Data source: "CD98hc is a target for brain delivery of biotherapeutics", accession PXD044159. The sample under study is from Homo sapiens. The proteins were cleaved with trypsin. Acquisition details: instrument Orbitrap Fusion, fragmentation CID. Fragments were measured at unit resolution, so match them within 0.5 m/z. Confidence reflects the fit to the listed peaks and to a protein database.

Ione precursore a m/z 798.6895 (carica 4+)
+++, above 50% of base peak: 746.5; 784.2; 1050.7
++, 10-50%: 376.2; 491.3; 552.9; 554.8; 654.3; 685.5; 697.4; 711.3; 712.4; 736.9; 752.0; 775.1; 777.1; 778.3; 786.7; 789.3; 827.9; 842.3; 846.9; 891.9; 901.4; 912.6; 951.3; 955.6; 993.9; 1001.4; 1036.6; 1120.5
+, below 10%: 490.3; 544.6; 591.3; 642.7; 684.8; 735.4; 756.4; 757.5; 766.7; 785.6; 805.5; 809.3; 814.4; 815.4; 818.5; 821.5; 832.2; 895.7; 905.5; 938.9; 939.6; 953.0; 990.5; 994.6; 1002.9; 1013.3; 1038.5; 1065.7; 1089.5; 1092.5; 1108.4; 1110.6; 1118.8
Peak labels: 376.2 is y1, 491.3 is y2, 654.3 is y3, 711.3 is y4, 746.5 is b17(3+), 756.4 is b5, 784.2 is b18(3+), 842.3 is y5, 846.9 is b20(3+), 912.6 is b14(2+), 955.6 is y6, 990.5 is y14(2+), 1050.7 is b16(2+), 1065.7 is b8, 1092.5 is y7, 1120.5 is y16(2+)
Hits:
1) (tmt)-SLLVNPVLFPNREDYIHLMGYDK(tmt) (confidence 99%)
PTMs: a TMT 6/10/11-plex tag on the N-terminus and a TMT 6/10/11-plex tag on K23
Species: Homo sapiens